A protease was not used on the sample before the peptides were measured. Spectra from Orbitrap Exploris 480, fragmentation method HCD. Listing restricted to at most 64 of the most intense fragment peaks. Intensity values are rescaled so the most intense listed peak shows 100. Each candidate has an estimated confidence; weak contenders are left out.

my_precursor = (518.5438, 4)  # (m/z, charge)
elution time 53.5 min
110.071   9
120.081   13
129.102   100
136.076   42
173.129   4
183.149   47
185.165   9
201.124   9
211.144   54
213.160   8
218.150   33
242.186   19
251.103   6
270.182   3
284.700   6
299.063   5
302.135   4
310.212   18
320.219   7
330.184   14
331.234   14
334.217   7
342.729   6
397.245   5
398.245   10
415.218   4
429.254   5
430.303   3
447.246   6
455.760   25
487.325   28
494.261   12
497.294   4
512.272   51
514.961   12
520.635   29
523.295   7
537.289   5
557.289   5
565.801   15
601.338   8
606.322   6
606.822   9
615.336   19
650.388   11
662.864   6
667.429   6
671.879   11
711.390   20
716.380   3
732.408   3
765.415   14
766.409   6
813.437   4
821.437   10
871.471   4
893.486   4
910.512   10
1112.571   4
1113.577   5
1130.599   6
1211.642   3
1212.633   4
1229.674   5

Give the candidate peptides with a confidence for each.
PLVSDPKRTIAQDYGVLKA, 99%

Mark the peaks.
211.144 [b2]; 512.272 [b5]; 183.149 [a2]; 136.076 [imm Y]; 218.150 [y2]; 520.635 [y14+++]; 487.325 [y5]; 711.390 [b13++]; 242.186 [internal-LK]; 310.212 [b3]; 765.415 [y7]; 331.234 [y3]; 494.261 [b5-H2O]; 650.388 [y6]; 821.437 [b15++]; 185.165 [internal-LV-CO]; 201.124 [y2-NH3]; 213.160 [internal-LV]; 667.429 [internal-PKRTIA]; 397.245 [b4]; 302.135 [internal-VSD]; 415.218 [internal-LVSD]; 270.182 [internal-GVL]; 430.303 [y4]

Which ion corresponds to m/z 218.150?
The ion y2 accounts for m/z 218.150: the last 2 residues (KA), charge 1+.

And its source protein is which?
Peroxiredoxin-1 (PRDX1, Q06830, Homo sapiens), residues 103 to 121.

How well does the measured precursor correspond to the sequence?
-0.6 ppm, based on a calculated m/z of 518.5441.

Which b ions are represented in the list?
b2, b3, b4, b5, b13 and b15.